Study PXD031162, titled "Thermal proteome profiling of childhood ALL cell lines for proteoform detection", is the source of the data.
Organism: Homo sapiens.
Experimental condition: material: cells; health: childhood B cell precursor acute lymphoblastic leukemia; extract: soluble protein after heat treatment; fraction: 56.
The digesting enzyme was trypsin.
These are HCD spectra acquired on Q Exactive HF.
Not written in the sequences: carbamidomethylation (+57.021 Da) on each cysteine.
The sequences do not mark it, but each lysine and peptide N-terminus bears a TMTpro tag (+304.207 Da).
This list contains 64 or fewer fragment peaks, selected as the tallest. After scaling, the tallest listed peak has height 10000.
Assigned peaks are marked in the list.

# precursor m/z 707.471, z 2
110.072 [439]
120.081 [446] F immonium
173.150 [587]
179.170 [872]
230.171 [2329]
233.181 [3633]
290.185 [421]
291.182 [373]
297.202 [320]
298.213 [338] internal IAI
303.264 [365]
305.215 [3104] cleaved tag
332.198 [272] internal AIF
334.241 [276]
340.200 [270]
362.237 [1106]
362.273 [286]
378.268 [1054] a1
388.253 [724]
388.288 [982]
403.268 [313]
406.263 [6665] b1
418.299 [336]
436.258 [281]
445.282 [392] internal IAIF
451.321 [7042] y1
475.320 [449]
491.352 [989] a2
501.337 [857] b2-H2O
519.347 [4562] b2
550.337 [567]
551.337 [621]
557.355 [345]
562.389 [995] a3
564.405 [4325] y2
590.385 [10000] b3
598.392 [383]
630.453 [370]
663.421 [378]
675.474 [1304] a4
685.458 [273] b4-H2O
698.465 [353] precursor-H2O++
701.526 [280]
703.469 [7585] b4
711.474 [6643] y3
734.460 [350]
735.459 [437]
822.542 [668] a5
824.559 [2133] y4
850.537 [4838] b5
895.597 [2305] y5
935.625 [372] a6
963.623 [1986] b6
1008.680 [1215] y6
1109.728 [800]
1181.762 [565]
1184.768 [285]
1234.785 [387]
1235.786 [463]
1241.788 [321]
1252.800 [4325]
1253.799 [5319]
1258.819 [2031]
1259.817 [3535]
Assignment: TIAIFLK [firm, 99%]
Modified residues: only the fixed ones; Calculated monoisotopic mass: 1412.9252 Da; Intensity explained: 66%; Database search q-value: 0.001; Organism: Homo sapiens; Cleavage: one end was not made by the enzyme; Order not fixed by the main ion series: none